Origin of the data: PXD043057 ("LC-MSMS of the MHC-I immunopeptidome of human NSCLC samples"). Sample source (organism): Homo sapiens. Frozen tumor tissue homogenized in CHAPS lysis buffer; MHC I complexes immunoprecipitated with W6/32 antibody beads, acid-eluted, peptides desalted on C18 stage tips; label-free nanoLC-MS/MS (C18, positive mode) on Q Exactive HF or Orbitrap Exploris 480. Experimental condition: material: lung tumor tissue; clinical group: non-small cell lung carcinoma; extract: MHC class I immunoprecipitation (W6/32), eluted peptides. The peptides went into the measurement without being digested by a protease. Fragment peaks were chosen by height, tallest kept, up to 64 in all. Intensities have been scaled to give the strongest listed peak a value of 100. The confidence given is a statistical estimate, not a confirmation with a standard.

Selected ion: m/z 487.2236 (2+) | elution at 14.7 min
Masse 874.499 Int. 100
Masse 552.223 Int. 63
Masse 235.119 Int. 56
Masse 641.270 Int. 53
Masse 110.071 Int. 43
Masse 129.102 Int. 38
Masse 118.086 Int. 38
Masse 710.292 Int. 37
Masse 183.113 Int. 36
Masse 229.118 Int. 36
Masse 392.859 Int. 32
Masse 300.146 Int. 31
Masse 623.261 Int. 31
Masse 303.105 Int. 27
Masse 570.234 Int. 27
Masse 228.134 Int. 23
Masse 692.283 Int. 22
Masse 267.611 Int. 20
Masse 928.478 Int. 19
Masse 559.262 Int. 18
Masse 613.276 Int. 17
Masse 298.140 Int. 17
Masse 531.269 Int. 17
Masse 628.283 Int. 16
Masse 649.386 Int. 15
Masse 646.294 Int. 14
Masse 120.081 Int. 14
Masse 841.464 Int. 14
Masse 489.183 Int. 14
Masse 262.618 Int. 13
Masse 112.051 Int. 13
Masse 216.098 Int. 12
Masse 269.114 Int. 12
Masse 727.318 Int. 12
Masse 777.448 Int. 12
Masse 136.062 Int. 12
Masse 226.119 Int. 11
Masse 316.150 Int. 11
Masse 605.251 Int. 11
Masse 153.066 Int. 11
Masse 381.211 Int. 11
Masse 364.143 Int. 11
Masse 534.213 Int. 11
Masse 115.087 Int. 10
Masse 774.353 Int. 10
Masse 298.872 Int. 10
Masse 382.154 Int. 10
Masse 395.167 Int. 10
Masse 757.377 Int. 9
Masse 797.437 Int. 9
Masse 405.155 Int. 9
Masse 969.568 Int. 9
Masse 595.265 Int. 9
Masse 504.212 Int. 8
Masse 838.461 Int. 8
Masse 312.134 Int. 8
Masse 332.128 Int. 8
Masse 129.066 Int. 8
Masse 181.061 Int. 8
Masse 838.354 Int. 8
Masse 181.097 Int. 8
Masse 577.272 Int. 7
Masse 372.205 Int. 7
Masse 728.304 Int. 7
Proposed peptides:
1. HPM(ox)STASQV: near certain, 99%
Mods: oxidation on M3 | Elemental formula: C39H64N12O15S | Theoretical neutral mass: 972.4335 Da | Cleavages seen: 6 of 8 | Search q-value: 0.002 | Taxon: Homo sapiens
Fragment assignments:
Masse 874.499 Int. 100 ?
Masse 552.223 Int. 63 b5-H2O
Masse 235.119 Int. 56 b2
Masse 641.270 Int. 53 b6
Masse 110.071 Int. 43 Imm-H
Masse 129.102 Int. 38 ?
Masse 118.086 Int. 38 y1
Masse 710.292 Int. 37 b7-H2O
Masse 183.113 Int. 36 ?
Masse 229.118 Int. 36 y2-NH3
Masse 392.859 Int. 32 ?
Masse 300.146 Int. 31 ?
Masse 623.261 Int. 31 b6-H2O
Masse 303.105 Int. 27 ?
Masse 570.234 Int. 27 b5
Masse 228.134 Int. 23 y2-H2O
Masse 692.283 Int. 22 ?
Masse 267.611 Int. 20 ?
Masse 928.478 Int. 19 ?
Masse 559.262 Int. 18 ?
Masse 613.276 Int. 17 a6
Masse 298.140 Int. 17 ?
Masse 531.269 Int. 17 ?
Masse 628.283 Int. 16 ?
Masse 649.386 Int. 15 ?
Masse 646.294 Int. 14 ?
Masse 120.081 Int. 14 ?
Masse 841.464 Int. 14 ?
Masse 489.183 Int. 14 ?
Masse 262.618 Int. 13 ?
Masse 112.051 Int. 13 ?
Masse 216.098 Int. 12 ?
Masse 269.114 Int. 12 ?
Masse 727.318 Int. 12 ?
Masse 777.448 Int. 12 ?
Masse 136.062 Int. 12 ?
Masse 226.119 Int. 11 ?
Masse 316.150 Int. 11 y3-NH3
Masse 605.251 Int. 11 ?
Masse 153.066 Int. 11 ?
Masse 381.211 Int. 11 ?
Masse 364.143 Int. 11 b3-H2O
Masse 534.213 Int. 11 ?
Masse 115.087 Int. 10 ?
Masse 774.353 Int. 10 ?
Masse 298.872 Int. 10 ?
Masse 382.154 Int. 10 b3
Masse 395.167 Int. 10 ?
Masse 757.377 Int. 9 ?
Masse 797.437 Int. 9 ?
Masse 405.155 Int. 9 ?
Masse 969.568 Int. 9 ?
Masse 595.265 Int. 9 ?
Masse 504.212 Int. 8 internal-PM(ox)STA
Masse 838.461 Int. 8 ?
Masse 312.134 Int. 8 b6-H2O²⁺
Masse 332.128 Int. 8 internal-PM(ox)S
Masse 129.066 Int. 8 ?
Masse 181.061 Int. 8 ?
Masse 838.354 Int. 8 b8-H2O
Masse 181.097 Int. 8 ?
Masse 577.272 Int. 7 b6-CH4SO
Masse 372.205 Int. 7 ?
Masse 728.304 Int. 7 b7